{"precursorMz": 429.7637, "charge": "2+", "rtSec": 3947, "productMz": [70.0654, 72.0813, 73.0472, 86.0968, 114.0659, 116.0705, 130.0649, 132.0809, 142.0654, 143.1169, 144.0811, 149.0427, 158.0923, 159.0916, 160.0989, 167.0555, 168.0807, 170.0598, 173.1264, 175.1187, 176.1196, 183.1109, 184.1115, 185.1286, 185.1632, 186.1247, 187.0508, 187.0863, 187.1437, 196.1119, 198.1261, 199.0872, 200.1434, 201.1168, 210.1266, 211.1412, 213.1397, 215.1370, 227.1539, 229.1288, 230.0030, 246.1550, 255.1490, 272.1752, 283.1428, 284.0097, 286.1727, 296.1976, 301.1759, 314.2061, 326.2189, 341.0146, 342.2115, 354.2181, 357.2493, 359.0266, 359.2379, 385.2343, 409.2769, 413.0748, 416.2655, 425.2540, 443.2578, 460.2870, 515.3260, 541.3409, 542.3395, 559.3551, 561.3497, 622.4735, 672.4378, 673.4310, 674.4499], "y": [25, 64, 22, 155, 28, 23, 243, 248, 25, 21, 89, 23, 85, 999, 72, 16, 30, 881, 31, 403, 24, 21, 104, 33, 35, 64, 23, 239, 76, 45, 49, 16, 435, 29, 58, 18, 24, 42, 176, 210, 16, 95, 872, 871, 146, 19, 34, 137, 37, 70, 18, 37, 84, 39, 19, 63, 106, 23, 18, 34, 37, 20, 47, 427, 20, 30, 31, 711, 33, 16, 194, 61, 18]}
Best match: WLVTIAR
Conf.: secure, 99%
Also possible: -
Modifications: none | Monoisotopic mass: 857.5123 Da | Error: +0.6 ppm | Intensity explained: 51% | Bonds covered: 6 of 6 | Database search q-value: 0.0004 | From protein: Small ribosomal subunit protein uS7 (rpsG, Q04MH8) | Stretches of unproven order: none
Assignments: 175.1187 -> y1, 246.1550 -> y2, 359.2379 -> y3, 460.2870 -> y4, 559.3551 -> y5, 672.4378 -> y6, 158.0923 -> y1-NH3, 229.1288 -> y2-NH3, 342.2115 -> y3-NH3, 443.2578 -> y4-NH3, 541.3409 -> y5-H2O, 272.1752 -> a2, 185.1286 -> IA internal, 187.1437 -> TI-CO internal, 215.1370 -> TI internal, 286.1727 -> TIA internal, 296.1976 -> LVT-H2O internal, 314.2061 -> LVT internal, 72.0813 -> imm. V, 86.0968 -> imm. L/I, 159.0916 -> imm. W, 176.1196 -> y1 isotope

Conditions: Organisms in this study: Streptococcus pneumoniae TIGR4 and Streptococcus pneumoniae D39. The proteins were cleaved with trypsin. Setup: Q Exactive HF, HCD.